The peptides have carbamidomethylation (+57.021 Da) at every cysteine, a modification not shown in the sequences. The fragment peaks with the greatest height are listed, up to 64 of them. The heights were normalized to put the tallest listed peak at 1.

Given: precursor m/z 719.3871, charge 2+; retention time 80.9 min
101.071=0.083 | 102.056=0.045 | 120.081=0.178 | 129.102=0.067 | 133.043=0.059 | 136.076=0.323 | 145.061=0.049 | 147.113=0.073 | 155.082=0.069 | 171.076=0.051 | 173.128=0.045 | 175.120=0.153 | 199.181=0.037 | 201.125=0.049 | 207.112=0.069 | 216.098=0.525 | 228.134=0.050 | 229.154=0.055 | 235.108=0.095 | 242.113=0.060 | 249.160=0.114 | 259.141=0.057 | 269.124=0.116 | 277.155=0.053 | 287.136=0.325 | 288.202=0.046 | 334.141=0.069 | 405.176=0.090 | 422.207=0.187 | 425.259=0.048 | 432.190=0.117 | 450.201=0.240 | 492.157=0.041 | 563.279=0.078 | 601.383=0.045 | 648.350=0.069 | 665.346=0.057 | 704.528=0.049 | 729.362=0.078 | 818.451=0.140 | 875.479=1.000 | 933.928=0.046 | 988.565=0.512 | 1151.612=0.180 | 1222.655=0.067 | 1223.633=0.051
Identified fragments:
ion	m/z
y1+	175.12
y2+	288.20
y5+	648.35
y7+	818.45
y8+	875.48
y9+	988.57
y10+	1151.61
y11+	1222.66
b2+	145.06
b3+	216.10
b4+	287.14
b5+	450.20
b6+	563.28
b4-H2O+	269.12
b5-H2O+	432.19
a4+	259.14
a5+	422.21
internal-SL-CO	173.13
internal-SL	201.13
internal-AY-CO	207.11
internal-IGG	228.13
internal-AY	235.11
internal-YI-CO	249.16
internal-YI	277.16
imm. C(cam)	133.04
imm. Y	136.08
Match: SGAAYIGGICSLLR (almost certain, 99%)
Chemical formula: C62H104N18O19S
Calculated monoisotopic mass: 1436.7446 Da
Precursor error: +10.5 ppm
Cleavages seen: 9 of 13
Protein: Disintegrin and metalloproteinase domain-containing protein 22 (Adam22, Q9R1V6)
Location: 338-351
Protein's organism: Mus musculus
Precursor neutral mass: 1436.760 Da
Order taken from the database: S1-G2, G8-I9, C10-L12

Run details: organism=Mus musculus. Sample conditions: material: brain tryptic digest; dose: 100 ng peptide injected. Protease for the digest: trypsin. MS/MS on Q Exactive, fragmentation by HCD.